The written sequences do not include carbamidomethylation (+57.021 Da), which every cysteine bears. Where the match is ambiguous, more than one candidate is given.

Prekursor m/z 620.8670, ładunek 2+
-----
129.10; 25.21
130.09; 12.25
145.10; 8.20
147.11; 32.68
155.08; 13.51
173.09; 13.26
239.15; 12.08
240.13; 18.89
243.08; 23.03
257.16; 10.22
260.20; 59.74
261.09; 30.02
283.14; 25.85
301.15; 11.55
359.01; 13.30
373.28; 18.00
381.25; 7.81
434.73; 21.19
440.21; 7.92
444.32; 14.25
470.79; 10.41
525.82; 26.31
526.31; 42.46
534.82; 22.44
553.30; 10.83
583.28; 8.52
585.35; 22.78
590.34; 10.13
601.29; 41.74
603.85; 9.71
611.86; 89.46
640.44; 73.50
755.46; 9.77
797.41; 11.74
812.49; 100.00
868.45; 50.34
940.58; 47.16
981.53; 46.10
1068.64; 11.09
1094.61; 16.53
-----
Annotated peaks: 147.11 (y1 +K) | 260.20 (y2 +L) | 373.28 (y3 +I) | 444.32 (y4 +A) | 640.44 (y6 +PV) | 755.46 (y7 +D) | 812.49 (y8 +G) | 940.58 (y9 +K) | 470.79 (y9²⁺) | 1068.64 (y10 +Q) | 534.82 (y10²⁺) | 585.35 (y11²⁺ +T) | 173.09 (b2 +AT) | 301.15 (b3 +Q) | 601.29 (b6 +KGD) | 797.41 (b8 +PV) | 868.45 (b9 +A) | 434.73 (b9²⁺) | 981.53 (b10 +I) | 1094.61 (b11 +L) | 129.10 (y1-H2O) | 130.09 (y1-NH3) | 525.82 (y10-H2O²⁺) | 526.31 (y10-NH3²⁺) | 155.08 (b2-H2O) | 283.14 (b3-H2O) | 583.28 (b6-H2O) | 145.10 (a2) | 611.86 (precursor-H2O²⁺) | 257.16 (int(QK)) | 381.25 (int(PVAI))
Interpretation: ATQKGDPVAILK
Match confidence: 99%
Could also be: -
Chemical formula: C55H97N15O17
Mass error: +0.6 ppm
Explained intensity: 87%
Source protein: Ribosome-binding protein 1 (RRBP1, Q9P2E9)
Position in protein: 688-699
Species: Homo sapiens

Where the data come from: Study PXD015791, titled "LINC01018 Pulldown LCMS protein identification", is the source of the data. Organism: Homo sapiens. Conditions of this sample: strain: humanized TK-NOG mouse; material: liver tissue lysate; treatment: no RNA control pull-down; extract: biotin-RNA pull-down eluate. Cleavage enzyme: trypsin. Mass spectrometer Orbitrap Fusion Lumos, fragmentation HCD.